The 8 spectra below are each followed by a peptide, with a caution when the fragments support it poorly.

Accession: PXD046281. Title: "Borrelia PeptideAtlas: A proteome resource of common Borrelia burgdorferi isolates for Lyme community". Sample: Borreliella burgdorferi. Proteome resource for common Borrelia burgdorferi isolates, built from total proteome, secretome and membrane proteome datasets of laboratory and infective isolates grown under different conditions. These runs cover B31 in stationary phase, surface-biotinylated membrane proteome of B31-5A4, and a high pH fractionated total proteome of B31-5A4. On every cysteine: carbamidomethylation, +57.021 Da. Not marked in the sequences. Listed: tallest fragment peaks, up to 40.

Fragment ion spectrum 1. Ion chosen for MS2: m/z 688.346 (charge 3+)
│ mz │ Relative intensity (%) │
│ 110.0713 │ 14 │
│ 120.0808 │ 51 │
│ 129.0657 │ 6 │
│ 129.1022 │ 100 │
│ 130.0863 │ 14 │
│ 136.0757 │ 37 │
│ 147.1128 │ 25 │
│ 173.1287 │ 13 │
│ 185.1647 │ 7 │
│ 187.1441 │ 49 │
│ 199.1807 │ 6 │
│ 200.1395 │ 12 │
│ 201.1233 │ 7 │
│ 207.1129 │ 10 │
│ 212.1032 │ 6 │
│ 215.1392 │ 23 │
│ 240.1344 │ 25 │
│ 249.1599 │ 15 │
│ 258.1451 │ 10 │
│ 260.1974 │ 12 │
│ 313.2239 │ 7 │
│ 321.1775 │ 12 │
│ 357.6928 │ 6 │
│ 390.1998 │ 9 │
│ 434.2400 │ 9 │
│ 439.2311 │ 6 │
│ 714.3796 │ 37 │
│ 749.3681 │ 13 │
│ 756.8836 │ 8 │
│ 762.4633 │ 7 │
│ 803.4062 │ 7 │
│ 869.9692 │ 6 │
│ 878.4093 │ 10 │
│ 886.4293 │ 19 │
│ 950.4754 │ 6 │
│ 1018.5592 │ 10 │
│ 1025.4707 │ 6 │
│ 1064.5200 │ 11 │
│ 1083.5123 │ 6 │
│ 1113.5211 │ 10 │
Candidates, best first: unidentified

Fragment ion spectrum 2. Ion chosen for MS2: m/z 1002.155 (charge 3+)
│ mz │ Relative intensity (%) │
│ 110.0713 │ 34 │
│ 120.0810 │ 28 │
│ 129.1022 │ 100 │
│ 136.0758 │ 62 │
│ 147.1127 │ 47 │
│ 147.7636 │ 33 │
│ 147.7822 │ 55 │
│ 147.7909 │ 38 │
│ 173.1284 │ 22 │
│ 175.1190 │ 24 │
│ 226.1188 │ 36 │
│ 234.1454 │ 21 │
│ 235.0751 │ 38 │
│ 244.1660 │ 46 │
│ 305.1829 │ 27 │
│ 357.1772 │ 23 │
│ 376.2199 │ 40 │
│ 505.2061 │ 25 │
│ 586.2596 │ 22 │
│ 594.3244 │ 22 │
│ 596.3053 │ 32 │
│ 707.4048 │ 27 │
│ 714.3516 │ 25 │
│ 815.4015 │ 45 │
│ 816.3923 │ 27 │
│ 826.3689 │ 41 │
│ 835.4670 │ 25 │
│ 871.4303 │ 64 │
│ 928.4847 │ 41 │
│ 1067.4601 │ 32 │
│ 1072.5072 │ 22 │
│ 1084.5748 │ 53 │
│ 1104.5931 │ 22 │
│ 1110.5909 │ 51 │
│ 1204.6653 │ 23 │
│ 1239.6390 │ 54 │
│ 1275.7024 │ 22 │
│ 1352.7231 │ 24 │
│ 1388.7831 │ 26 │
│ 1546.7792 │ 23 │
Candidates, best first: no reliable match

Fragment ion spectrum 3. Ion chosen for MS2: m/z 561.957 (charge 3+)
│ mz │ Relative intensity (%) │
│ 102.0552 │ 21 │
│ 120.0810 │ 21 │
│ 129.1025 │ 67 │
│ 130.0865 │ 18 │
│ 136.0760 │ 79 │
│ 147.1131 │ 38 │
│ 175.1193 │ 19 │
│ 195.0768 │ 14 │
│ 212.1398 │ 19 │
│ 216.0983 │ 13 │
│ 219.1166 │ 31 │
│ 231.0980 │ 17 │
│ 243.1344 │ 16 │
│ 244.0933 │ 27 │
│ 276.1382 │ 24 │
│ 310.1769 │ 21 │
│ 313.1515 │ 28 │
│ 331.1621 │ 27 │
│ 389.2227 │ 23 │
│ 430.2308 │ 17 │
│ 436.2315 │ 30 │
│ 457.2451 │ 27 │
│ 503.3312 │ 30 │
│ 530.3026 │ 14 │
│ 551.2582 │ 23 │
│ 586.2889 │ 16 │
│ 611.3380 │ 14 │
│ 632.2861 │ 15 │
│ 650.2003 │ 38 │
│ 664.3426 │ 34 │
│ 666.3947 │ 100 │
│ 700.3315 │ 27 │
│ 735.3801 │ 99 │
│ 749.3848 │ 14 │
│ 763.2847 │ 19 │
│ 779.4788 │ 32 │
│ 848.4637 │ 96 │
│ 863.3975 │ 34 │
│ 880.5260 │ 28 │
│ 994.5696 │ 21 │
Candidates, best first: no reliable match

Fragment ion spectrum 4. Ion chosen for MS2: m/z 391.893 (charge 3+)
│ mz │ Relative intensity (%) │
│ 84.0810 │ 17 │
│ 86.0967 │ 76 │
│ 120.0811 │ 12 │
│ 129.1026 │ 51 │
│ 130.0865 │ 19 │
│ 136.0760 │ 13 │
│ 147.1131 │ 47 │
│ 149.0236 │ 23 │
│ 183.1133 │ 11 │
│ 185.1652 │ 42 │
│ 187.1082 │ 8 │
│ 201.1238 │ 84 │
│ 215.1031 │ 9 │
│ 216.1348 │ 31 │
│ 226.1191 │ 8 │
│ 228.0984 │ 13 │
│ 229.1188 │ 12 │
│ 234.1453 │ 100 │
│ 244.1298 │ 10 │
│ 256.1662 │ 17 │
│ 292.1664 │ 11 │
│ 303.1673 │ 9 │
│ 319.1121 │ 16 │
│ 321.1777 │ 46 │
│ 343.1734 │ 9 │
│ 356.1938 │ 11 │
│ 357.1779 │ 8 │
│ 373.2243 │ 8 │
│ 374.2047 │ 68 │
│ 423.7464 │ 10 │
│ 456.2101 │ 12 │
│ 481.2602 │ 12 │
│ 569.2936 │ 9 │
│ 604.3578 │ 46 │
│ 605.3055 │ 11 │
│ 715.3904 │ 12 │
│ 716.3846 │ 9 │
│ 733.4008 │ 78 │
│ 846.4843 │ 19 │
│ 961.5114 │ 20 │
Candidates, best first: no confident match

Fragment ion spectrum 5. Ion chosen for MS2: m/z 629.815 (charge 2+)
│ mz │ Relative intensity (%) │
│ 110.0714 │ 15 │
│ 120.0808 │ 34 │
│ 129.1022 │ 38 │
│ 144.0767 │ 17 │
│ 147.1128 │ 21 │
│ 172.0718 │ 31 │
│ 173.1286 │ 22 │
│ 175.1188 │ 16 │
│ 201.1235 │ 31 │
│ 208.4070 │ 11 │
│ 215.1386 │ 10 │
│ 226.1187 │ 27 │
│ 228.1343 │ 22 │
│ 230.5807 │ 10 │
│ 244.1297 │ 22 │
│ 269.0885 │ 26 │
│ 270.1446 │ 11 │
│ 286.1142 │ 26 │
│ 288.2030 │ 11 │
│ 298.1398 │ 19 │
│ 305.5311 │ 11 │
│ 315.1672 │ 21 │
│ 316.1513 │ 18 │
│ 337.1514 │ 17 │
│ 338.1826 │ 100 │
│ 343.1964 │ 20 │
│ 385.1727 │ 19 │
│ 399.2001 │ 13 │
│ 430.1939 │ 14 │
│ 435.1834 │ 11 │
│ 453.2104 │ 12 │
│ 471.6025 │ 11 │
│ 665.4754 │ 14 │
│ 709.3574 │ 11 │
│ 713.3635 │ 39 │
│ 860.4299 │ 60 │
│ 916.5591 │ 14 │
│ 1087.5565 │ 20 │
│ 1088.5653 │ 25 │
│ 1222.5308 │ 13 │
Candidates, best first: {"(ac)-QN(deam)LFFLDYR": 0.65, "(ac)-Q(deam)NLFFLDYR": 0.15, "(ac)-QNLFFLDYR via the M+1 peak": 0.10}
Either deamidation, or the instrument picked a heavier isotope.
Peak annotations (best match): immonium F 120.0808 | y1 175.1188 | y2 338.1826 | y3 453.2104 | y5 713.3635 | y6 860.4299 | y8 1088.5653

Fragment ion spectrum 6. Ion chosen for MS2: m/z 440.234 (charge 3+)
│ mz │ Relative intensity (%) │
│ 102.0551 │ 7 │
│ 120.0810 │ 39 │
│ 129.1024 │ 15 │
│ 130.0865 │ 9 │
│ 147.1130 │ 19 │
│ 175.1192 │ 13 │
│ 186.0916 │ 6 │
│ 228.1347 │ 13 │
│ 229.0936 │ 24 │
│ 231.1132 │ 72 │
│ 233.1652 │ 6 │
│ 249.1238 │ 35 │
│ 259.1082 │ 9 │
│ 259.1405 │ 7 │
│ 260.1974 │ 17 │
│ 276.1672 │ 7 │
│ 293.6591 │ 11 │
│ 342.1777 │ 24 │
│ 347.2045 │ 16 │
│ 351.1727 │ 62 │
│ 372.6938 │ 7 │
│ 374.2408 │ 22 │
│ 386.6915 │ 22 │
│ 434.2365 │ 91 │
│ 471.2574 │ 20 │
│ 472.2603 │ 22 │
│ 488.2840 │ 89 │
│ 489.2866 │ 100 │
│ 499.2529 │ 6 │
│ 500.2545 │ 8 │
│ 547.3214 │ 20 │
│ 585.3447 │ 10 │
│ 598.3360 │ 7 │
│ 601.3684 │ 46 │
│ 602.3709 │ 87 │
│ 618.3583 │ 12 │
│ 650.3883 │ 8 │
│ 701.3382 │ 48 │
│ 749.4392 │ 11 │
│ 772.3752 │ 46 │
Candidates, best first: none found

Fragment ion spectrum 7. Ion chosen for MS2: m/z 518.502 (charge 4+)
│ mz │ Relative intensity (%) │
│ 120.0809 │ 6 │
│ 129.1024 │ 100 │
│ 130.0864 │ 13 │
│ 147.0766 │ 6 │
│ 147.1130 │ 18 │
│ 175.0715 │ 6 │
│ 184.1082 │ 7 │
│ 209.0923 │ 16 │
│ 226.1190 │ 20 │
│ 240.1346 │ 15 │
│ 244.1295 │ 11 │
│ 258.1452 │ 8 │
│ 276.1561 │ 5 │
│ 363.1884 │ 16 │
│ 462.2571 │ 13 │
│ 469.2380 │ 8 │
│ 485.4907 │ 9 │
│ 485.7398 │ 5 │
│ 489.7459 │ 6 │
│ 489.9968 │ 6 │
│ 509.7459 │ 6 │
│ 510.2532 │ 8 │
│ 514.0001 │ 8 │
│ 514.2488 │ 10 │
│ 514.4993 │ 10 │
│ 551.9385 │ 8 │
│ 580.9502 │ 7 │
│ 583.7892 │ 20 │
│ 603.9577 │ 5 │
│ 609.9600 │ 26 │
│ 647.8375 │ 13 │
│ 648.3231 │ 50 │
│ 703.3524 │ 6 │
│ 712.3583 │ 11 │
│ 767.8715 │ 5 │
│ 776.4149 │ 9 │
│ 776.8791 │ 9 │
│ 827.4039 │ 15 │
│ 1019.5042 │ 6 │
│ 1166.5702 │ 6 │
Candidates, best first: no peptide assigned

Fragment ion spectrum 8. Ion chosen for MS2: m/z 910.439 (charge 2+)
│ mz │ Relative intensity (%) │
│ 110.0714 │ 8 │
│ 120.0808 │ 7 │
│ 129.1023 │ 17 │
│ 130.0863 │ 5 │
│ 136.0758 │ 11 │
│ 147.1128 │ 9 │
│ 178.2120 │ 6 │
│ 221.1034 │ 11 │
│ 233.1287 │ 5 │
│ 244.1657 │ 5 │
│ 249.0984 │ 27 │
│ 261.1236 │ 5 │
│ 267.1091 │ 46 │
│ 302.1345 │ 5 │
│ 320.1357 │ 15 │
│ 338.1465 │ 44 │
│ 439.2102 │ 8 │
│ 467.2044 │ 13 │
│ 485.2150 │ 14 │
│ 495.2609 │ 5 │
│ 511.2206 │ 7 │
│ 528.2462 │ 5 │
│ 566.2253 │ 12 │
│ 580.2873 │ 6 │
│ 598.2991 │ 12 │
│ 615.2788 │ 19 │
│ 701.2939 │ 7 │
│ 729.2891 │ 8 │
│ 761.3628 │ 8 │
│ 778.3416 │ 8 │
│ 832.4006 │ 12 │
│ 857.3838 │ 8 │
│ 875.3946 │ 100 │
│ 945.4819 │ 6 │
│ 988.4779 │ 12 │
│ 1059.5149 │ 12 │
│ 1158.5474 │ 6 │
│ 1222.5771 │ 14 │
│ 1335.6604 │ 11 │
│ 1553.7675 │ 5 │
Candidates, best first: no reliable match